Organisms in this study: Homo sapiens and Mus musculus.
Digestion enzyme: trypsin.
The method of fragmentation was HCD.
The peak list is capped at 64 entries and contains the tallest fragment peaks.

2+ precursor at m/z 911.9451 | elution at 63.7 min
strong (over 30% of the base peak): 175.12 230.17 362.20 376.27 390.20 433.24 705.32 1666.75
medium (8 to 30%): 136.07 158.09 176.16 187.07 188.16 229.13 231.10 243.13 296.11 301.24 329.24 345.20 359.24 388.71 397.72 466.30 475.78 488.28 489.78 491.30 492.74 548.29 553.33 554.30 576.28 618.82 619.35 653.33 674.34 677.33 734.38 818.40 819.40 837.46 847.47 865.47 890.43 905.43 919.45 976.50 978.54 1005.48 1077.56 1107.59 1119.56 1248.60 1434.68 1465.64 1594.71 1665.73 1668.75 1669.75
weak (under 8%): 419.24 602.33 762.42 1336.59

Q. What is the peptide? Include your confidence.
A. (tmt)-C(cam)WELTTEGEEIAR
Chance of being right: 99%
Other possibilities: none found

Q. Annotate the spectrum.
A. y1-NH3 at 158.09, y1 at 175.12, y2-NH3 at 229.13, whole tag at 230.17, y3 at 359.24, a1 at 362.20, b1 at 390.20, y4 at 488.28, a2 at 548.29, b2 at 576.28, y6 at 674.34, a3 at 677.33, b3 at 705.32, b4 at 818.40, b5 at 919.45, y9 at 1005.48

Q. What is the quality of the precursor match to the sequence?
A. The deviation from the calculated m/z of 911.9458 is -0.7 ppm.

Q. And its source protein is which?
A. Phenylalanine--tRNA ligase alpha subunit (Farsa, Q8C0C7, Mus musculus), residues 60 to 72 (other genes whose proteins hold it: 1).

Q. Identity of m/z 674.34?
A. It is y6 at m/z 674.34: the last 6 residues (GEEIAR), charge 1+.